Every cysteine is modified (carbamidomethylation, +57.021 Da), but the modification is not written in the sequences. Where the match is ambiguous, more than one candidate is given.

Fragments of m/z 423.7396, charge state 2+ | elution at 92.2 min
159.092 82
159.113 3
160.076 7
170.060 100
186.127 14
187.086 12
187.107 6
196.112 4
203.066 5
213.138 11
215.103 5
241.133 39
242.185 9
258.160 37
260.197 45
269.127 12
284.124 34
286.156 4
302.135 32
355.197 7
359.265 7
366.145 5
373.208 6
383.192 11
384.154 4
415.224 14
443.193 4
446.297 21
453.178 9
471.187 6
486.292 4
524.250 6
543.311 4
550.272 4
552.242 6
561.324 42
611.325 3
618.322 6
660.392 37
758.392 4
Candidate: WVDSVLK
Match confidence: 0.99
Molecular formula: C40H63N9O11
Mass error: -0.1 ppm
Matched intensity: 58%
Protein match: RNA polymerase sigma factor RpoD (rpoD, P26480)
Protein's organism: Pseudomonas aeruginosa
Measured neutral mass: 845.465 Da
Fragment assignments:
159.092 → W immonium
159.113 → int(SV-CO)
187.107 → int(SV)
203.066 → int(DS)
215.103 → int(VD)
242.185 → y2-H2O
258.160 → a2
260.197 → y2
284.124 → int(VDS-H2O)
286.156 → b2
302.135 → int(VDS)
359.265 → y3
415.224 → p-NH3 2+
446.297 → y4
543.311 → y5-H2O
561.324 → y5
660.392 → y6

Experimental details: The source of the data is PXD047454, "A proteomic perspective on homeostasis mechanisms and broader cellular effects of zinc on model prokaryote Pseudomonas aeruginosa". The analysed material came from Pseudomonas aeruginosa PAO1. Digest: trypsin. Analysis was carried out on Q Exactive.